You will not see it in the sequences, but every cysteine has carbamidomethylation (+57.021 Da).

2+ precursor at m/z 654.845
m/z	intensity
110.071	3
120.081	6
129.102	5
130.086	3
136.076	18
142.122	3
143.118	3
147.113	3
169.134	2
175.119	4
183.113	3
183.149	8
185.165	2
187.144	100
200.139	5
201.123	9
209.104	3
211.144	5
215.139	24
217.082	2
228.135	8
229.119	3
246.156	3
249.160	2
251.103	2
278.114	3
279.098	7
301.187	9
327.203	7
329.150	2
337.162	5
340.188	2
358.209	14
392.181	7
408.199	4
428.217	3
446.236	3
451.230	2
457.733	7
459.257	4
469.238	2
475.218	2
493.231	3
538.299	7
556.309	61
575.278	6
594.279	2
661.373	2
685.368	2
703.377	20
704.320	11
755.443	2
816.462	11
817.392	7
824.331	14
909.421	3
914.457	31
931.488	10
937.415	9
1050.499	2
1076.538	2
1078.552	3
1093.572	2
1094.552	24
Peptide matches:
#1 TIYN(deam)LFPTGPGK (99%)
Modifications: deamidation on N4 | Chemical formula: C62H93N13O18 | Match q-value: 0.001
Peak annotations:
110.071	3	n/a
120.081	6	Imm-F
129.102	5	y1-H2O
130.086	3	y1-NH3
136.076	18	Imm-Y
142.122	3	n/a
143.118	3	n/a
147.113	3	y1
169.134	2	n/a
175.119	4	n/a
183.113	3	n/a
183.149	8	n/a
185.165	2	n/a
187.144	100	a2
200.139	5	n/a
201.123	9	int. N(deam)L-CO
209.104	3	n/a
211.144	5	n/a
215.139	24	b2
217.082	2	n/a
228.135	8	n/a
229.119	3	int. N(deam)L
246.156	3	n/a
249.160	2	n/a
251.103	2	int. YN(deam)-CO
278.114	3	n/a
279.098	7	int. YN(deam)
301.187	9	y3
327.203	7	n/a
329.150	2	n/a
337.162	5	n/a
340.188	2	n/a
358.209	14	y4
392.181	7	int. IYN(deam)
408.199	4	n/a
428.217	3	n/a
446.236	3	n/a
451.230	2	n/a
457.733	7	y9-NH3++
459.257	4	y5
469.238	2	n/a
475.218	2	b4-H2O
493.231	3	b4
538.299	7	y6-H2O
556.309	61	y6
575.278	6	n/a
594.279	2	n/a
661.373	2	n/a
685.368	2	y7-H2O
703.377	20	y7
704.320	11	n/a
755.443	2	n/a
816.462	11	y8
817.392	7	n/a
824.331	14	n/a
909.421	3	n/a
914.457	31	y9-NH3
931.488	10	y9
937.415	9	n/a
1050.499	2	n/a
1076.538	2	y10-H2O
1078.552	3	n/a
1093.572	2	n/a
1094.552	24	y10

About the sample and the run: Protein digestion was performed with trypsin. Data were collected with HCD fragmentation on Orbitrap Exploris 480.